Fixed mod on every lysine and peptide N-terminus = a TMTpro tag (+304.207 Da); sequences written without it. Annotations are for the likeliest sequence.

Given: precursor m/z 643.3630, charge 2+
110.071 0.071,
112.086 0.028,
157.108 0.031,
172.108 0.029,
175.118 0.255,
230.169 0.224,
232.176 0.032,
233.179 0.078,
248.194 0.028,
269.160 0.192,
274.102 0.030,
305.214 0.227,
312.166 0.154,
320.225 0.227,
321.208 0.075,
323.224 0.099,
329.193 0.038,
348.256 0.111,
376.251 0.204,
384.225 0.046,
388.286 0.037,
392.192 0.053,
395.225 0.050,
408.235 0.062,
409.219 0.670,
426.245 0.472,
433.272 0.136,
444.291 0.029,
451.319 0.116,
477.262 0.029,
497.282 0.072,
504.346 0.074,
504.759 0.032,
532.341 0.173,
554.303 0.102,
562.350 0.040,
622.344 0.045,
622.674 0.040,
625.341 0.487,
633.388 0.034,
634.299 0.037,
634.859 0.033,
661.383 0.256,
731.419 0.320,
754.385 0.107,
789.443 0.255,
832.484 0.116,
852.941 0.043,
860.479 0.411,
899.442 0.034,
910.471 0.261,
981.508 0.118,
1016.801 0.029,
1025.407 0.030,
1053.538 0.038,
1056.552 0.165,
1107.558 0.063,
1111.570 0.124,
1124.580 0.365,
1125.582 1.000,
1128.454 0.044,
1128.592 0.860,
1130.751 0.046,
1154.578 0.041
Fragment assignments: imm R-NH3 = 112.086, y1-H2O = 157.108, y1 = 175.118, tag ion = 305.214, y3-NH3 = 312.166, y3 = 329.193, a1 = 348.256, b1 = 376.251, y4-H2O = 408.235, y4-NH3 = 409.219, y4 = 426.245, b2 = 433.272, y5 = 497.282, a3 = 504.346, b3 = 532.341, y6 = 554.303, y7 = 625.341, a4 = 633.388, b4 = 661.383, y8 = 754.385, b6 = 789.443, a7 = 832.484, b7 = 860.479, y10 = 910.471
Putative IDs:
* AGVEAGAPPGR - very strong
PTMs: only the fixed ones
Precursor mass error: +0.3 ppm
Matched intensity: 49%
Measured neutral mass: 1284.711 Da
Order taken from the database: P9-G10

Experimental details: The sample was taken from Mus musculus. Sample details: strain: C57BL/6J; genotype: wild type; mixed in run: ages 6, 15, 24 and 30 months. Enzyme: trypsin. The peptides were measured on Orbitrap Fusion Lumos.